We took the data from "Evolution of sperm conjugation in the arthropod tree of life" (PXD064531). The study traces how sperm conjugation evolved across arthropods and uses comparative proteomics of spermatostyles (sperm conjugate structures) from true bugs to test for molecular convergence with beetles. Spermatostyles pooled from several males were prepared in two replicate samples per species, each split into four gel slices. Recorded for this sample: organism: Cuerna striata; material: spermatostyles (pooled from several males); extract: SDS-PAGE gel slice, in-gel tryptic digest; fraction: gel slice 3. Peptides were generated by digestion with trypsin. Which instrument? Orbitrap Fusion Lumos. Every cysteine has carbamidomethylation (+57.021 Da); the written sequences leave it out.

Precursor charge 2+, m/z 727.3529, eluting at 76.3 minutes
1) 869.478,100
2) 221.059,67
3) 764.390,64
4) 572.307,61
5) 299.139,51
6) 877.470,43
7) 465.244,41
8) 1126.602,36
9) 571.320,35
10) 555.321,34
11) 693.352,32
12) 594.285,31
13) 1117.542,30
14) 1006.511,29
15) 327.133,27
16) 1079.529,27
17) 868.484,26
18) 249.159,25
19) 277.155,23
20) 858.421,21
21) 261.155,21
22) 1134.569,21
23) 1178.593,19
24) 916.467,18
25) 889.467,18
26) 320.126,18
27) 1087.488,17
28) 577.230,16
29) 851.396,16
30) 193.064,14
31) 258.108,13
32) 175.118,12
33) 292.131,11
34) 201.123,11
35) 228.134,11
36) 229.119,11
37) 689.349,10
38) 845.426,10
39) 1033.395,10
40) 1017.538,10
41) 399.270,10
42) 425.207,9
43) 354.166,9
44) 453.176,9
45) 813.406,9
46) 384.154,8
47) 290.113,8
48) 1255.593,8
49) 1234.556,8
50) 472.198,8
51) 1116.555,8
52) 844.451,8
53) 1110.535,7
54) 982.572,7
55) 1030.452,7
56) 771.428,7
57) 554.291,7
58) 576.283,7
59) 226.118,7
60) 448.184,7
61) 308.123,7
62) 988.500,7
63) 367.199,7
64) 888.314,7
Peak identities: {"221.059": "b2", "764.390": "y7", "877.470": "y8", "465.244": "y4", "693.352": "y6", "594.285": "y5", "1117.542": "y10-NH3", "1006.511": "y9", "261.155": "y2", "1134.569": "y10", "320.126": "b3", "577.230": "b5", "193.064": "a2", "292.131": "a3", "1116.555": "y10-H2O", "576.283": "y5-H2O", "448.184": "b4", "988.500": "y9-H2O"}
Rank 1: M[Dioxidation]GVQEIAVEGFNK - highly likely, 85%
Mods: dioxidation on M1; Elemental formula: C62H100N16O22S; Precursor error: -0.4 ppm; Share of listed intensity explained: 37%; Bonds covered: 9 of 12; Neutral mass: 1452.691 Da; Order not fixed by the main ion series: M1-G2, G10-F11, N12-K13